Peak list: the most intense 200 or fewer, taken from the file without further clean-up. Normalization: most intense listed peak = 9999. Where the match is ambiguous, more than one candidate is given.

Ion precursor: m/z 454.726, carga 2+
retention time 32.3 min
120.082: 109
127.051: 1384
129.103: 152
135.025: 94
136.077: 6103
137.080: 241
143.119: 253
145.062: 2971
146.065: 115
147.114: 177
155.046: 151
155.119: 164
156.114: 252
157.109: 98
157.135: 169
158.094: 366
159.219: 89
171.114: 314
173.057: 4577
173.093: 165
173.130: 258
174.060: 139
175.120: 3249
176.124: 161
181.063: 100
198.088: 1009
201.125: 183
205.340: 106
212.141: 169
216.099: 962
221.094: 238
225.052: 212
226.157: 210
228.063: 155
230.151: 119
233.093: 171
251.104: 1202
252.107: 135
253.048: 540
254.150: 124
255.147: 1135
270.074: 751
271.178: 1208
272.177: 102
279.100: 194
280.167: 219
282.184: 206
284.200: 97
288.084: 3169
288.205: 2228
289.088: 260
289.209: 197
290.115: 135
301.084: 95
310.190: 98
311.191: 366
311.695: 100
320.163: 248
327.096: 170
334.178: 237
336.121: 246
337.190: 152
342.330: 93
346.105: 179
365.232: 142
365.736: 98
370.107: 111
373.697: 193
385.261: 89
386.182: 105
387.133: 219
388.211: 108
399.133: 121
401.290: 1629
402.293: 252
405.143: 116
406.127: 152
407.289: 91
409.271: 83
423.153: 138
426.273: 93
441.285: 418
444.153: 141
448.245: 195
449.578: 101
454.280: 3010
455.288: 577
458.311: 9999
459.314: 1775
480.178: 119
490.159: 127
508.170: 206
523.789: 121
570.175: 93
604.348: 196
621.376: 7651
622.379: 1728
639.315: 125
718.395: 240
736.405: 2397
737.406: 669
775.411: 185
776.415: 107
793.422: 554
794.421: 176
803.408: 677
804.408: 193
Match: DGDYGIIR, probability 99%
Modified residues: none
Molecular formula: C39H61N11O14
Calculated mass: 907.4399 Da
Share of listed intensity explained: 77%
Cleavages seen: 7 of 7
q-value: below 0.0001
Taxon: Trichoplusia ni
Assigned peaks: y1 at 175.120, y2 at 288.205, y3 at 401.290, y4 at 458.311, y5 at 621.376, y5(2+) at 311.191, y6 at 736.405, y7 at 793.422, b2 at 173.057, b3 at 288.084, b5 at 508.170, y1-H2O at 157.109, y1-NH3 at 158.094, y2-NH3 at 271.178, y4-NH3 at 441.285, y5-NH3 at 604.348, y6-H2O at 718.395, y7-H2O at 775.411, y7-H2O(2+) at 388.211, b2-H2O at 155.046, b3-H2O at 270.074, b5-H2O at 490.159, a2 at 145.062, a5 at 480.178, internal GI-CO at 143.119, internal GI at 171.114, internal YG at 221.094, internal DY-CO at 251.104, internal DY at 279.100, internal GII at 284.200, internal YGI at 334.178, internal GDY at 336.121, immonium Y at 136.077, immonium Y isotope at 137.080, a2 isotope at 146.065, b2 isotope at 174.060, y1 isotope at 176.124, internal DY-CO isotope at 252.107, b3 isotope at 289.088, y2 isotope at 289.209, y5(2+) isotope at 311.695, y3 isotope at 402.293, y4 isotope at 459.314, y5 isotope at 622.379, y6 isotope at 737.406, y7-H2O isotope at 776.415, y7 isotope at 794.421

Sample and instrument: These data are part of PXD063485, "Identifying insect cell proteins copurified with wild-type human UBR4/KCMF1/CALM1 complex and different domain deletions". Sample source (organism): Trichoplusia ni. The sample: strain: High Five cells; material: purified recombinant human UBR4/KCMF1/CALM1 complex with copurified insect proteins; extract: HisTrap affinity and size-exclusion purification. Proteins were proteolysed with trypsin. The fragmentation method was HCD, and the measurements were made on Orbitrap Exploris 480.